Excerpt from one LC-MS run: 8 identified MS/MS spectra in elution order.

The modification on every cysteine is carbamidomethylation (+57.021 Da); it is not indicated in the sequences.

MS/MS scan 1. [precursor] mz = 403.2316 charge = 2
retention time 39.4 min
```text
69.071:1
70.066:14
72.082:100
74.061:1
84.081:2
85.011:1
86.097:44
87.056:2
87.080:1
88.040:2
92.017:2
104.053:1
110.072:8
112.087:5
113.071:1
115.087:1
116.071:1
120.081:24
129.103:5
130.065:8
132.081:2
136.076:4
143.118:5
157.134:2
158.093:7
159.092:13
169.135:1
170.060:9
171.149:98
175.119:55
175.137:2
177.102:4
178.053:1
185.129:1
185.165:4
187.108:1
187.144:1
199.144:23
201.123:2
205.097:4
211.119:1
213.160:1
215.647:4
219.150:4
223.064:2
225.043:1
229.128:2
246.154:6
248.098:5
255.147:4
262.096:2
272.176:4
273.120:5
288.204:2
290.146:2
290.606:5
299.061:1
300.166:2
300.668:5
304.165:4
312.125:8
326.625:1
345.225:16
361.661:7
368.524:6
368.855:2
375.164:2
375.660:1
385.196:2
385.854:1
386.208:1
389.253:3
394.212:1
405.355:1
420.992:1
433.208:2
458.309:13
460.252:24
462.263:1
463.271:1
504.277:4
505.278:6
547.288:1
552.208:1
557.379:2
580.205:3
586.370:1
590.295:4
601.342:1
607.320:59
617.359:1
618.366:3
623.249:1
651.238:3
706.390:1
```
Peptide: VVFGLDR
Probability correct: 0.98
Precursor mass error: -0.9 ppm | Explained intensity: 66% | Cleavages seen: 5 of 6 | Protein's organism: Frankia alni | Measured neutral mass: 804.449 Da | Residues the ladder does not order: G4-L5
Fragment matches: 175.12 -> y1 | 290.15 -> y2 | 460.25 -> y4 | 607.32 -> y5 | 304.17 -> y5^2 | 706.39 -> y6 | 199.14 -> b2 | 158.09 -> y1-17 | 273.12 -> y2-17 | 386.21 -> y3-17 | 590.30 -> y5-17 | 171.15 -> a2 | 177.10 -> internal FG-28 | 205.10 -> internal FG | 433.21 -> internal FGLD | 72.08 -> immonium V | 86.10 -> immonium L/I | 88.04 -> immonium D | 112.09 -> immonium R-17 | 120.08 -> immonium F

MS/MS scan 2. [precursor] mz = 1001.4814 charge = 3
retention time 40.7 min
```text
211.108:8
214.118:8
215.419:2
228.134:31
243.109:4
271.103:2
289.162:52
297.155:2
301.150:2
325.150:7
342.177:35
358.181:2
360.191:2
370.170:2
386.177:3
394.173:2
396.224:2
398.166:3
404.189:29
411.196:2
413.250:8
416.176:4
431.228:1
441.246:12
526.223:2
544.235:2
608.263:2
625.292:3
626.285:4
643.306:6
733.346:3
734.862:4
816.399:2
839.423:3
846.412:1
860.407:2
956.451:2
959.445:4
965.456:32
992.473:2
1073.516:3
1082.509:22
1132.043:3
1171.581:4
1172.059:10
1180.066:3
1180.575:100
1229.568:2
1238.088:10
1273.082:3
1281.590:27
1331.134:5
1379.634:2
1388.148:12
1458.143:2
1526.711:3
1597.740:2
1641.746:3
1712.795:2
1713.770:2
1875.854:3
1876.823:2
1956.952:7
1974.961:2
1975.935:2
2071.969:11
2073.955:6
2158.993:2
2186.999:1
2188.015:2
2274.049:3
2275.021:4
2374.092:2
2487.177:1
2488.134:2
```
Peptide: VQNVSDPVYAPNSYGGPAARPELTDDGGR
Probability correct: 0.99
Precursor mass error: +1.9 ppm | Explained intensity: 83% | Cleavages seen: 14 of 28 | Protein's organism: Frankia alni | Measured neutral mass: 3001.422 Da | Residues the ladder does not order: V1-Q2, Y9-A10, P11-S13, G15-R20, P21-E22, L23-D25, G27-R29
Fragment matches: 289.16 -> y3 | 404.19 -> y4 | 733.35 -> y7 | 959.45 -> y9 | 734.86 -> y15^2 | 816.40 -> y16^2 | 965.46 -> y19^2 | 1082.51 -> y21^2 | 1132.04 -> y22^2 | 1180.58 -> y23^2 | 1238.09 -> y24^2 | 1281.59 -> y25^2 | 1331.13 -> y26^2 | 1388.15 -> y27^2 | 228.13 -> b2 | 342.18 -> b3 | 441.25 -> b4 | 643.31 -> b6 | 839.42 -> b8 | 1073.52 -> b10 | 386.18 -> y4-18 | 956.45 -> y19-18^2 | 992.47 -> y20-17^2 | 1172.06 -> y23-17^2 | 1229.57 -> y24-17^2 | 1273.08 -> y25-17^2 | 1379.63 -> y27-17^2 | 211.11 -> b2-17 | 325.15 -> b3-17 | 625.29 -> b6-18 | 626.29 -> b6-17 | 413.25 -> a4 | 214.12 -> internal NV | 243.11 -> internal QN | 297.16 -> internal GPAA | 301.15 -> internal NVS | 360.19 -> internal PVY | 370.17 -> internal APNS | 416.18 -> internal NVSD | 431.23 -> internal PVYA

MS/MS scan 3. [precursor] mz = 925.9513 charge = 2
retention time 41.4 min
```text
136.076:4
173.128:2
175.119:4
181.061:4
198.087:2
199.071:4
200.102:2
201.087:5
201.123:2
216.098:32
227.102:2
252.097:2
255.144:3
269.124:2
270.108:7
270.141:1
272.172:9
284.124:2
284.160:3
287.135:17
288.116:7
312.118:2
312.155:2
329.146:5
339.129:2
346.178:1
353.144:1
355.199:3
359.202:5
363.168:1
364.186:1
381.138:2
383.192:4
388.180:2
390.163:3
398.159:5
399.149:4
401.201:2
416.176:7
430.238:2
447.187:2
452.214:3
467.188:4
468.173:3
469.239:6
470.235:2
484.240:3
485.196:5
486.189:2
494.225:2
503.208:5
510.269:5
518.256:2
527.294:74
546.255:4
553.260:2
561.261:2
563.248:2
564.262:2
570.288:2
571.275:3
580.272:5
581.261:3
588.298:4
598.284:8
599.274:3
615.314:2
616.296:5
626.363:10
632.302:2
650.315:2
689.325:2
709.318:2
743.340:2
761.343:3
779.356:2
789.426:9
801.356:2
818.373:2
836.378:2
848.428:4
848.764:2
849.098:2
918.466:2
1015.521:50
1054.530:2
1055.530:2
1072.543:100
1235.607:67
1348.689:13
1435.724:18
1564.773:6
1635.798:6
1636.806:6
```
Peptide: SQAESLYGPEYVPASPR
Probability correct: 0.99
Precursor mass error: +1.8 ppm | Explained intensity: 83% | Cleavages seen: 15 of 16 | Protein's organism: Frankia alni | Measured neutral mass: 1849.888 Da | Residues the ladder does not order: S1-Q2
Fragment matches: 175.12 -> y1 | 272.17 -> y2 | 359.20 -> y3 | 430.24 -> y4 | 527.29 -> y5 | 626.36 -> y6 | 789.43 -> y7 | 918.47 -> y8 | 1015.52 -> y9 | 1072.54 -> y10 | 1235.61 -> y11 | 1348.69 -> y12 | 1435.72 -> y13 | 1564.77 -> y14 | 1635.80 -> y15 | 216.10 -> b2 | 287.14 -> b3 | 416.18 -> b4 | 503.21 -> b5 | 616.30 -> b6 | 779.36 -> b7 | 836.38 -> b8 | 255.14 -> y2-17 | 510.27 -> y5-17 | 1054.53 -> y10-18 | 198.09 -> b2-18 | 199.07 -> b2-17 | 269.12 -> b3-18 | 270.11 -> b3-17 | 399.15 -> b4-17 | 485.20 -> b5-18 | 598.28 -> b6-18 | 761.34 -> b7-18 | 818.37 -> b8-18 | 388.18 -> a4 | 588.30 -> a6 | 173.13 -> internal SL-28 | 200.10 -> internal QA | 201.09 -> internal AE | 201.12 -> internal SL | 227.10 -> internal PE | 284.12 -> internal GPE | 329.15 -> internal QAE | 346.18 -> internal SLY-18 | 355.20 -> internal VPAS | 364.19 -> internal SLY | 390.16 -> internal PEY | 401.20 -> internal AESL | 447.19 -> internal YGPE | 136.08 -> immonium Y | 1055.53 -> y10-18 iso1 | 1636.81 -> y15 iso1

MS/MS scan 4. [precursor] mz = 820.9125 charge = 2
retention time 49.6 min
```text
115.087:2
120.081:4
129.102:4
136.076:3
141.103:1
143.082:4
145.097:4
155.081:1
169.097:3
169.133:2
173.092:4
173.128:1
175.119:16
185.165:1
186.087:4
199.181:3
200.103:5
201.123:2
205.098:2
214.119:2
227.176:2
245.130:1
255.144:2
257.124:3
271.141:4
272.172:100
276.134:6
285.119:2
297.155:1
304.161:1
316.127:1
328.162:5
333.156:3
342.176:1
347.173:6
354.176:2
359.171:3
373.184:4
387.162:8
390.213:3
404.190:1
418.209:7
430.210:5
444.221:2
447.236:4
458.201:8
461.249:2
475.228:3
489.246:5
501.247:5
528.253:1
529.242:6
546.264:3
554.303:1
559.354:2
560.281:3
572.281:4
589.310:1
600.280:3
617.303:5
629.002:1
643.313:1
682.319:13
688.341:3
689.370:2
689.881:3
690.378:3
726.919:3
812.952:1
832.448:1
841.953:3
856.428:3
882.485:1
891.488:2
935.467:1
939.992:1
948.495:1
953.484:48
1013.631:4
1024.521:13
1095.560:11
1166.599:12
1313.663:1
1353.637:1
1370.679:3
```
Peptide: AAQGFAAAPPSVWDPR
Probability correct: 0.99
Precursor mass error: -0.1 ppm | Explained intensity: 72% | Cleavages seen: 10 of 15 | Protein's organism: Frankia alni | Measured neutral mass: 1639.810 Da | Residues the ladder does not order: P10-D14
Fragment matches: 175.12 -> y1 | 272.17 -> y2 | 856.43 -> y7 | 953.48 -> y8 | 1024.52 -> y9 | 1095.56 -> y10 | 1166.60 -> y11 | 1313.66 -> y12 | 1370.68 -> y13 | 143.08 -> b2 | 271.14 -> b3 | 328.16 -> b4 | 475.23 -> b5 | 546.26 -> b6 | 617.30 -> b7 | 688.34 -> b8 | 255.14 -> y2-17 | 935.47 -> y8-18 | 458.20 -> b5-17 | 528.25 -> b6-18 | 529.24 -> b6-17 | 600.28 -> b7-17 | 115.09 -> a2 | 447.24 -> a5 | 589.31 -> a7 | 141.10 -> internal AP-28 | 169.10 -> internal AP | 186.09 -> internal QG | 200.10 -> internal AQ | 205.10 -> internal GF | 214.12 -> internal AAA | 257.12 -> internal AQG | 276.13 -> internal GFA | 333.16 -> internal QGF | 347.17 -> internal GFAA | 404.19 -> internal AQGF | 682.32 -> internal PPSVWD | 120.08 -> immonium F

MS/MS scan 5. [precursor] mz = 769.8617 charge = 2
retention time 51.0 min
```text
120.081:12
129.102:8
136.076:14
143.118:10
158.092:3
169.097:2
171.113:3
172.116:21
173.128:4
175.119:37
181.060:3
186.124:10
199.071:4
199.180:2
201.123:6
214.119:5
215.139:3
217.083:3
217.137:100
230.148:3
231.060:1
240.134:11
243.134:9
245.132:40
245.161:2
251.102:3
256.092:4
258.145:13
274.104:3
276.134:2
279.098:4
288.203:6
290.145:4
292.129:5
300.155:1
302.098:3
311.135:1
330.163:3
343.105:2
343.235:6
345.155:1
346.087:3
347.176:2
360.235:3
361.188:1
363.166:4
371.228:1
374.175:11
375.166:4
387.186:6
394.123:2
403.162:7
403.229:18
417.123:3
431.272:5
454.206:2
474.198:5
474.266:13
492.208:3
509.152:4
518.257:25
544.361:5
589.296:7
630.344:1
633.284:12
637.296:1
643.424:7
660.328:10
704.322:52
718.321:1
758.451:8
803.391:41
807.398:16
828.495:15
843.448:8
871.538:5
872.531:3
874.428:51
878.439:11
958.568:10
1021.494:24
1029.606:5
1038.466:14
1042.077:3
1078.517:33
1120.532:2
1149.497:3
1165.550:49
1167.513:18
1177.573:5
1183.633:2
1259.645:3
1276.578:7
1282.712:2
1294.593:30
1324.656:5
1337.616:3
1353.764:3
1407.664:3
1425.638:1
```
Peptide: MLESGFAVADDIDR
Probability correct: 0.99
Precursor mass error: +0.4 ppm | Explained intensity: 62% | Cleavages seen: 13 of 13 | Protein's organism: Frankia alni | Measured neutral mass: 1537.709 Da | Residues the ladder does not order: none
Fragment matches: 175.12 -> y1 | 290.15 -> y2 | 403.23 -> y3 | 518.26 -> y4 | 633.28 -> y5 | 704.32 -> y6 | 803.39 -> y7 | 874.43 -> y8 | 1021.49 -> y9 | 1078.52 -> y10 | 1165.55 -> y11 | 1294.59 -> y12 | 1407.66 -> y13 | 245.13 -> b2 | 374.18 -> b3 | 158.09 -> y1-17 | 1276.58 -> y12-18 | 718.32 -> b7-18 | 217.14 -> a2 | 143.12 -> internal AV-28 | 171.11 -> internal AV | 199.07 -> internal ES-18 | 215.14 -> internal LE-28 | 217.08 -> internal ES | 231.06 -> internal DD | 243.13 -> internal LE | 256.09 -> internal ESG-18 | 274.10 -> internal ESG | 276.13 -> internal GFA | 292.13 -> internal SGF | 302.10 -> internal ADD | 363.17 -> internal SGFA | 387.19 -> internal LESG | 120.08 -> immonium F

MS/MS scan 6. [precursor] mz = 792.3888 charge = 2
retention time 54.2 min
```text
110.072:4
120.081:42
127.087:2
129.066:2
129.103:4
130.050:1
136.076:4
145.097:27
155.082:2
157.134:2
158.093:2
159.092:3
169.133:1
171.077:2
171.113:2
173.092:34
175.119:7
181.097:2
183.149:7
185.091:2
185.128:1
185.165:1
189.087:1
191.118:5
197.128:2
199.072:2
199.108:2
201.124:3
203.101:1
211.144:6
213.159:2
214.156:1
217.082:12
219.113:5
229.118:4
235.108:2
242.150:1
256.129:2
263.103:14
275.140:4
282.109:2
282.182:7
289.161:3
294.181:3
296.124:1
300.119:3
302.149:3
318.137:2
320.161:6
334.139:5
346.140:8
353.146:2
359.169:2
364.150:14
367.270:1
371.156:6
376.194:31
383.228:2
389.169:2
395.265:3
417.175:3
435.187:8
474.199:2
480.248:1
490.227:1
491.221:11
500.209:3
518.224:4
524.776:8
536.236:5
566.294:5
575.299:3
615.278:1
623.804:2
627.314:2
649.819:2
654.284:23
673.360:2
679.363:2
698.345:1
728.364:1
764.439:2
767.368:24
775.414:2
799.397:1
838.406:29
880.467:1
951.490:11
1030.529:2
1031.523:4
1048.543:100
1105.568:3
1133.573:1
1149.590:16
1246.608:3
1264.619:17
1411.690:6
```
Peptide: TAFDTPLALYDSGGR
Probability correct: 0.99
Precursor mass error: +0.2 ppm | Explained intensity: 87% | Cleavages seen: 12 of 14 | Protein's organism: Frankia alni | Measured neutral mass: 1582.763 Da | Residues the ladder does not order: T1-A2
Fragment matches: 175.12 -> y1 | 289.16 -> y3 | 376.19 -> y4 | 491.22 -> y5 | 654.28 -> y6 | 767.37 -> y7 | 838.41 -> y8 | 951.49 -> y9 | 1048.54 -> y10 | 524.78 -> y10^2 | 1149.59 -> y11 | 575.30 -> y11^2 | 1264.62 -> y12 | 1411.69 -> y13 | 173.09 -> b2 | 320.16 -> b3 | 435.19 -> b4 | 536.24 -> b5 | 158.09 -> y1-17 | 359.17 -> y4-17 | 474.20 -> y5-17 | 1030.53 -> y10-18 | 1031.52 -> y10-17 | 566.29 -> y11-18^2 | 1246.61 -> y12-18 | 623.80 -> y12-18^2 | 155.08 -> b2-18 | 302.15 -> b3-18 | 417.18 -> b4-18 | 518.22 -> b5-18 | 615.28 -> b6-18 | 728.36 -> b7-18 | 799.40 -> b8-18 | 145.10 -> a2 | 157.13 -> internal LA-28 | 171.11 -> internal TP-28 | 181.10 -> internal TP-18 | 183.15 -> internal PL-28 | 185.13 -> internal LA | 189.09 -> internal DT-28 | 191.12 -> internal AF-28 | 199.07 -> internal DT-18 | 199.11 -> internal TP | 211.14 -> internal PL | 217.08 -> internal DT | 219.11 -> internal AF | 235.11 -> internal FD-28 | 263.10 -> internal FD | 282.18 -> internal PLA | 334.14 -> internal AFD | 346.14 -> internal FDT-18 | 364.15 -> internal FDT | 383.23 -> internal TPLA | 395.27 -> internal PLAL | 673.36 -> internal PLALYD | 120.08 -> immonium F | 136.08 -> immonium Y

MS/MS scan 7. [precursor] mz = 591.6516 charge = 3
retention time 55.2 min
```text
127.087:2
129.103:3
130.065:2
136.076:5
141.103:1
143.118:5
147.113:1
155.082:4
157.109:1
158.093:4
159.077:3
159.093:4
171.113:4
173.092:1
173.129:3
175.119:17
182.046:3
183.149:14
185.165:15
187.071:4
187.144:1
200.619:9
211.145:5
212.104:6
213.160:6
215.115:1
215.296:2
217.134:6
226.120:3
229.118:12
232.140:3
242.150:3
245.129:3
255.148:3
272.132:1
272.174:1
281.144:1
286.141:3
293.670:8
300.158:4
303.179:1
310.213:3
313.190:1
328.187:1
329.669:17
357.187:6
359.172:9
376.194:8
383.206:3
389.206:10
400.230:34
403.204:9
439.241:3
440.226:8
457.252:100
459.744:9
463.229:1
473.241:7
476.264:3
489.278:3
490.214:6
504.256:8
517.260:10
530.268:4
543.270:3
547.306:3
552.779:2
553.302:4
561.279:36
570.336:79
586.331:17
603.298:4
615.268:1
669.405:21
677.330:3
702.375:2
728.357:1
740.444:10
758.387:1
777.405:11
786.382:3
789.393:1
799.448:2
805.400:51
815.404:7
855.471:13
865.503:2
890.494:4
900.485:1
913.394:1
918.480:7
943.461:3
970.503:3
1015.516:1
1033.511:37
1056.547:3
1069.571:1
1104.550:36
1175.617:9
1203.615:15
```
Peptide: RAEFGPFLDAVIGPAGR
Probability correct: 0.99
Precursor mass error: -2.2 ppm | Explained intensity: 78% | Cleavages seen: 14 of 16 | Protein's organism: Frankia alni | Measured neutral mass: 1771.933 Da | Residues the ladder does not order: R1-E3
Fragment matches: 175.12 -> y1 | 232.14 -> y2 | 303.18 -> y3 | 400.23 -> y4 | 200.62 -> y4^2 | 457.25 -> y5 | 570.34 -> y6 | 669.41 -> y7 | 740.44 -> y8 | 855.47 -> y9 | 357.19 -> b3 | 504.26 -> b4 | 561.28 -> b5 | 281.14 -> b5^2 | 329.67 -> b6^2 | 805.40 -> b7 | 403.20 -> b7^2 | 918.48 -> b8 | 459.74 -> b8^2 | 1033.51 -> b9 | 517.26 -> b9^2 | 1104.55 -> b10 | 552.78 -> b10^2 | 1203.62 -> b11 | 157.11 -> y1-18 | 158.09 -> y1-17 | 215.12 -> y2-17 | 383.21 -> y4-17 | 440.23 -> y5-17 | 476.26 -> y10-17^2 | 543.27 -> b5-18 | 777.41 -> a7 | 890.49 -> a8 | 1175.62 -> a11 | 127.09 -> internal GP-28 | 143.12 -> internal AV-28 | 155.08 -> internal GP | 159.08 -> internal DA-28 | 171.11 -> internal AV | 185.17 -> internal VI-28 | 187.07 -> internal DA | 213.16 -> internal VI | 217.13 -> internal PF-28 | 226.12 -> internal GPA | 229.12 -> internal LD | 245.13 -> internal PF | 286.14 -> internal DAV | 300.16 -> internal LDA | 473.24 -> internal PFLD

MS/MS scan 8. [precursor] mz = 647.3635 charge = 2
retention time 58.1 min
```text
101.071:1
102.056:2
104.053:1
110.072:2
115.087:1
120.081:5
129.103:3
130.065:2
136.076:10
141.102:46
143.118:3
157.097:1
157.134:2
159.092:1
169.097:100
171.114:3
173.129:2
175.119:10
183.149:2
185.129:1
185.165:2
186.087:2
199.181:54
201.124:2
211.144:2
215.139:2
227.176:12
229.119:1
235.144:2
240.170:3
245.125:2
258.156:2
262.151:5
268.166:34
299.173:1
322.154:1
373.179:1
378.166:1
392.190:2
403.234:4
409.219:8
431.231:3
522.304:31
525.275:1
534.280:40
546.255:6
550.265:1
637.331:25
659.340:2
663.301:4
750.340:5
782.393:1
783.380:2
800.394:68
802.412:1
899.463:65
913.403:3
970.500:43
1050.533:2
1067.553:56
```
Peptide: LIPAVYDLFSR
Probability correct: 0.99
Precursor mass error: -0.3 ppm | Explained intensity: 92% | Cleavages seen: 9 of 10 | Protein's organism: Frankia alni | Measured neutral mass: 1292.712 Da | Residues the ladder does not order: none
Fragment matches: 175.12 -> y1 | 262.15 -> y2 | 409.22 -> y3 | 522.30 -> y4 | 637.33 -> y5 | 800.39 -> y6 | 899.46 -> y7 | 970.50 -> y8 | 1067.55 -> y9 | 534.28 -> y9^2 | 227.18 -> b2 | 245.13 -> y2-17 | 392.19 -> y3-17 | 1050.53 -> y9-17 | 525.28 -> y9-18^2 | 199.18 -> a2 | 141.10 -> internal PA-28 | 143.12 -> internal AV-28 | 169.10 -> internal PA | 171.11 -> internal AV | 183.15 -> internal IP-28 | 201.12 -> internal DL-28 | 211.14 -> internal IP | 229.12 -> internal DL | 268.17 -> internal PAV | 378.17 -> internal VYD | 431.23 -> internal PAVY | 546.26 -> internal PAVYD | 659.34 -> internal PAVYDL | 120.08 -> immonium F | 136.08 -> immonium Y

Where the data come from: In terms of species, the sample is from Frankia alni ACN14a. Conditions of this sample: strain: ACN14a. Enzyme used for proteolysis: trypsin. MS/MS acquired on Q Exactive.